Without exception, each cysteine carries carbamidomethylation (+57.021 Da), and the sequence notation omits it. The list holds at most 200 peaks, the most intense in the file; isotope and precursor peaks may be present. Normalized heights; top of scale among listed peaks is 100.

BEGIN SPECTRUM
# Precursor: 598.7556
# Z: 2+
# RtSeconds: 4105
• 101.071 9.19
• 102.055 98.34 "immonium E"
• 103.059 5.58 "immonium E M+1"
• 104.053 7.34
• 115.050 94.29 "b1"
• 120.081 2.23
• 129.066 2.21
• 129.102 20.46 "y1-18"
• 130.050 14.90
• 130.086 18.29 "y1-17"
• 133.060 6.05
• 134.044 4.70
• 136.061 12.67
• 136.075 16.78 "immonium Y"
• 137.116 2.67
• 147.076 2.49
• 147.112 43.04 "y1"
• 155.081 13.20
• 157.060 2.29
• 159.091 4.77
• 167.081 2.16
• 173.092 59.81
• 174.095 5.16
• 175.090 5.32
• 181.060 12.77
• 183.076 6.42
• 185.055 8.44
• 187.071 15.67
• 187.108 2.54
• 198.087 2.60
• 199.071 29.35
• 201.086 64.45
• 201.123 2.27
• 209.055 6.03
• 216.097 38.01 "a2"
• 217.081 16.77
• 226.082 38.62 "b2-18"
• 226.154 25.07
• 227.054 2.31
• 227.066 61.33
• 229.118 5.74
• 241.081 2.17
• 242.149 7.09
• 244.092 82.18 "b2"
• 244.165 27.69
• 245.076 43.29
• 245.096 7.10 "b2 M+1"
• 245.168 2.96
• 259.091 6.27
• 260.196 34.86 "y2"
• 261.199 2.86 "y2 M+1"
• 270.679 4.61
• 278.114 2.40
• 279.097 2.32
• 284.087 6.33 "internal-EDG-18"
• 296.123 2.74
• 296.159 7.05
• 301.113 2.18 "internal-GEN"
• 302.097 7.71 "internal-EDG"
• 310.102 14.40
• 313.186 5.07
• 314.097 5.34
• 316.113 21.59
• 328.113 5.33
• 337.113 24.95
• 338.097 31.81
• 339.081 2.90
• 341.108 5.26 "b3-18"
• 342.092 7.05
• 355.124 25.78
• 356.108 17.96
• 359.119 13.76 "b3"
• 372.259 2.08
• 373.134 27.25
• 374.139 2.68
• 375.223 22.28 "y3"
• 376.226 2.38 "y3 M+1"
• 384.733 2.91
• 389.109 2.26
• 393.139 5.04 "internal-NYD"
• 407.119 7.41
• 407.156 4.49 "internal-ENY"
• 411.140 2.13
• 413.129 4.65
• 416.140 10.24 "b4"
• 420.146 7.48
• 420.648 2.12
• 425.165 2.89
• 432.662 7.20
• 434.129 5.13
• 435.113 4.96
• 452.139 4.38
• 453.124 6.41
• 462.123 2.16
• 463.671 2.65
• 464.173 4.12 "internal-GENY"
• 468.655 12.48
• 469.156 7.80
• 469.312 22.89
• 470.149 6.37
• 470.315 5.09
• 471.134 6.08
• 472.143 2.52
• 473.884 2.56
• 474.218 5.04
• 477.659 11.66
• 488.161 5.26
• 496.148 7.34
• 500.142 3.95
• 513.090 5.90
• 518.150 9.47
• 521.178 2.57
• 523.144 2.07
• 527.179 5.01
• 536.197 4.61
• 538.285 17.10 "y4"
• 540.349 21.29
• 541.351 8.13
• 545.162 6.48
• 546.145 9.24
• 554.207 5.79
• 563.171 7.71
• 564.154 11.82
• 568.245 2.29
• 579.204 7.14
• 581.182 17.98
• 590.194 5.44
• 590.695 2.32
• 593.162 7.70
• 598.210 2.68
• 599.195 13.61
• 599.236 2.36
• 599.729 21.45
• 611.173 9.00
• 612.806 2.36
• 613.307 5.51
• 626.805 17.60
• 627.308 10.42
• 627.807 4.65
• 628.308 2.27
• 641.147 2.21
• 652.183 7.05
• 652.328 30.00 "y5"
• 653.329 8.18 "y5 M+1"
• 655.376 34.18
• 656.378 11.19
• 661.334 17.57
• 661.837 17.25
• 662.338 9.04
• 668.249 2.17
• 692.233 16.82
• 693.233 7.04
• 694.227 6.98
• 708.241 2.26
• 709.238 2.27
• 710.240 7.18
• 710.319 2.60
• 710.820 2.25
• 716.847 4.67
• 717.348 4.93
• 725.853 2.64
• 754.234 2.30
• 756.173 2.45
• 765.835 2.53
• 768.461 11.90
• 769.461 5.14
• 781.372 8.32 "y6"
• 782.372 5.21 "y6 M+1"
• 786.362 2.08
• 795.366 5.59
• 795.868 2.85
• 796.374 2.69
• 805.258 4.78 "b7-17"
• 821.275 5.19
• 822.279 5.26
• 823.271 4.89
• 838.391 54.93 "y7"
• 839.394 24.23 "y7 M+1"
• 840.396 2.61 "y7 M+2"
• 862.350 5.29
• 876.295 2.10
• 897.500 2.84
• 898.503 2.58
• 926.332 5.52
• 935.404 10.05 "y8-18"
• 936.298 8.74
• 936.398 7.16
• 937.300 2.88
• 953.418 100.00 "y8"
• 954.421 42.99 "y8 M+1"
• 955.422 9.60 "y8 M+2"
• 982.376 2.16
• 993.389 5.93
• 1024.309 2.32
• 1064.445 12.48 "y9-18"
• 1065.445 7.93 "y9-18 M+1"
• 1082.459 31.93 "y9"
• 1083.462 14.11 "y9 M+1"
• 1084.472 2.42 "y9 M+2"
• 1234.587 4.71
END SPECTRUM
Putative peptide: (+43.01)-AEDGENYDIK
Confidence in the match: 0.99
Mods: carbamylation on the N-terminus
Formula: C49H73N13O22
Monoisotopic mass: 1195.4993 Da
Explained intensity: 41%
Backbone bonds with an ion: 9 of 9
Precursor neutral mass: 1195.497 Da

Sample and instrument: This one is from Homo sapiens. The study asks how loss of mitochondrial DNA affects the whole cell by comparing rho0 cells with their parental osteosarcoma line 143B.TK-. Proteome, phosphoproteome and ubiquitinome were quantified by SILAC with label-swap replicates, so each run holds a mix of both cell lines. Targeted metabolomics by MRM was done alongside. Experimental condition: material: cells; strain: 143B.TK- and its rho0 derivative (mixed); method: SILAC labelling, Q Exactive; silac mix: rho0 cells versus parental 143B.TK- cells; fraction: pH 3. Cleavage enzyme: trypsin. Precursor fragmentation: HCD.